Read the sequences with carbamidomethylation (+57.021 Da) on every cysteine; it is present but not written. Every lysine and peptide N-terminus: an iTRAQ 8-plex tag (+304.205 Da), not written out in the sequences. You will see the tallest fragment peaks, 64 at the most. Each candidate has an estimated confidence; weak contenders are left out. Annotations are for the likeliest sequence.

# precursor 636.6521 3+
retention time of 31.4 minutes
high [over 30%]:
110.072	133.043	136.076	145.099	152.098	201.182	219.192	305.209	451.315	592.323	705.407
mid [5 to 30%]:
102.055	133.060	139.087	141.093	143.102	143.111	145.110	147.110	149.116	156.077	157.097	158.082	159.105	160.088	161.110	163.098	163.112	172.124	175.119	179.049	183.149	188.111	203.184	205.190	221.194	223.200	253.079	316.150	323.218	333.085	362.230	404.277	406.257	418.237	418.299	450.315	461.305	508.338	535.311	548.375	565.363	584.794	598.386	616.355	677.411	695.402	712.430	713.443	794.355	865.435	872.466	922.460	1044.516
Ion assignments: y1 at 451.315, y2 at 598.386, y3 at 712.430, y4 at 872.466, b1 at 406.257, b2 at 535.311, b3 at 592.323, b4 at 705.407, b5 at 865.435, b6 at 922.460, y3-NH3 at 695.402, a4 at 677.411, Imm-E at 102.055, Imm-C(cam) at 133.043
Potential peptides: {"TEGLCGNCNFK": "99%"}
Modifications: only the fixed ones
Elemental formula: C66[13C]14H130N22[15N]2O25S2
Calculated mass: 1906.9491 Da
Error: -7.6 ppm
Bond coverage: 10 of 10
Source protein: Putative hemocytin (C7M84_019118, A0A3R7P7D5)

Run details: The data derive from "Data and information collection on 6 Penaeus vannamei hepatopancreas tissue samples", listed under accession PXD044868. The sample was taken from Penaeus vannamei. Hepatopancreas protein extraction, iTRAQ labelling of pooled subgroups (3 per group), LC-MS/MS on a Q Exactive HF. Sample conditions: material: hepatopancreas; treatment: white spot syndrome virus infection; time: 12 h post infection. The digestion used trypsin. Source instrument: Q Exactive HF.